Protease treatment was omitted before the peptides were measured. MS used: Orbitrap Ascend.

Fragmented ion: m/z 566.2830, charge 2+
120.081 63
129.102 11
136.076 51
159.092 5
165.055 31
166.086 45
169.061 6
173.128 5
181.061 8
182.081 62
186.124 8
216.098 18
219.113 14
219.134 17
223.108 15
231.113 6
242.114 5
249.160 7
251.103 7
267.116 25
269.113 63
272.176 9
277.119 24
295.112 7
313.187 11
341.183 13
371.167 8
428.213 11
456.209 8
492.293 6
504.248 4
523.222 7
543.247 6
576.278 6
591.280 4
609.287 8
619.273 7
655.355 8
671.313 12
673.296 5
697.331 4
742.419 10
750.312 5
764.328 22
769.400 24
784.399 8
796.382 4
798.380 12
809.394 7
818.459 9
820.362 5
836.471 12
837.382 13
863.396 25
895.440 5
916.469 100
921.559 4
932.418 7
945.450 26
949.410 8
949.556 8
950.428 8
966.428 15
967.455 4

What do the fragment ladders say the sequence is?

The precursor ion (m/z 566.2830, charge 2+) has a neutral mass of 1130.551 Da.

y series (read from the C-terminus; start 19.018, water plus a proton):
y1 166.086: +147.068 = F
y 492.293: +326.207 = an unassigned stretch
y 655.355: +163.062 = Y
y 769.400: +114.045 = N
y 916.469: +147.069 = F
Mass difference, last y ion to MH+: 215.09 = perhaps N + T, or Q + S (order unknown)

Take a proton (1.007) as the start and read the b series from the N-terminus:
b2 216.098: +215.091 = perhaps N + T, or Q + S (order unknown)
b 796.382: +580.284 = an unassigned stretch
b 895.440: +99.058 = V
From: last b ion; to: whole peptide (MH+ - H2O); difference: 218.11 = perhaps A + F (order unknown)

Joining the ladders at b 796.382 and y 492.293: 156.11 = R
Joining the ladders at b 895.440 and y 166.086: 71.04 = A

Putting the steps together: [gap 215.091]FNYRVAF. This is not a full sequence.

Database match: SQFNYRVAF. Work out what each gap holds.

215.091 = SQ (calculated 215.091)
The whole peptide comes to 1130.551 Da, against 1130.551 measured.

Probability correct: 99%
Identified fragments: y1 at 166.086, y4 at 492.293, y5 at 655.355, y6 at 769.400, y7 at 916.469, b2 at 216.098, b6 at 796.382, b7 at 895.440, y2-H2O at 219.113, imm. F at 120.081, imm. Y at 136.076